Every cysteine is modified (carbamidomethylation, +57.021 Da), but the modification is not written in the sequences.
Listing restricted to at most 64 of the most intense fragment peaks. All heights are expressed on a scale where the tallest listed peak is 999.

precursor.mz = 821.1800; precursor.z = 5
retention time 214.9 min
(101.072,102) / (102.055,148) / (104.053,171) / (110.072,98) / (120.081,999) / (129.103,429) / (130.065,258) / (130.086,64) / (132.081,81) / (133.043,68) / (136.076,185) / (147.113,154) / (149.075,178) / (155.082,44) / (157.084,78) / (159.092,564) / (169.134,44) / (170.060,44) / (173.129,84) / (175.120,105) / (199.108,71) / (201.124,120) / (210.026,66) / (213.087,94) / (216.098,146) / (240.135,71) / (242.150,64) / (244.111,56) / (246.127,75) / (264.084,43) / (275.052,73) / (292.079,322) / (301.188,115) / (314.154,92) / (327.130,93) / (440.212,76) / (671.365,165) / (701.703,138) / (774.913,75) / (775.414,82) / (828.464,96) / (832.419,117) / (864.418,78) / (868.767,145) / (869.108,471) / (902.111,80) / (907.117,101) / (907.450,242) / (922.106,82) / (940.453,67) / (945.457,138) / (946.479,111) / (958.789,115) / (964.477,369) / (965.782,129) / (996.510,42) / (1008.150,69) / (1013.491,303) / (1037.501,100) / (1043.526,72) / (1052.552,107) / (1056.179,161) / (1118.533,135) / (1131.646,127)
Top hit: MCINTEWGAFGDDGSLEDIRTEFDREIDRGSLNPGK picked at isotope +1 [moderate]; or MCIN(deam)TEWGAFGDDGSLEDIRTEFDREIDRGSLNPGK [very low]
Organism: Homo sapiens
Neutral mass: 4100.864 Da (M+1 peak)
Peak identities, assuming the first:
* 120.081 = imm F
* 159.092 = imm W
* 869.108 = y23³⁺+i
* 129.103 = y1-H2O
* 292.079 = b2
* 1013.491 = y27³⁺
* 907.450 = y24³⁺+i
* 104.053 = imm M
* 671.365 = y12²⁺
* 1056.179 = y29³⁺
* 147.113 = y1
* 102.055 = imm E
* 216.098 = int(NT)
* 868.767 = y23³⁺
* 945.457 = y25³⁺
* 701.703 = y18³⁺
* 201.124 = int(SL)
* 301.188 = y3
* 907.117 = y24³⁺
* 828.464 = y8
* 173.129 = int(SL-CO)
* 133.043 = imm C(cam)
* 130.086 = y1-NH3
* 244.111 = int(WG)
* 155.082 = int(PG)
* 264.084 = a2

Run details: organism=Homo sapiens. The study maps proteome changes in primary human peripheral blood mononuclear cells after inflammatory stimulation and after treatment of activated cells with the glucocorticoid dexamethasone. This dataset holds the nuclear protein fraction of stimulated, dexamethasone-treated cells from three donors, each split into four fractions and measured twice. Proteins were digested with trypsin. Frag. method: HCD.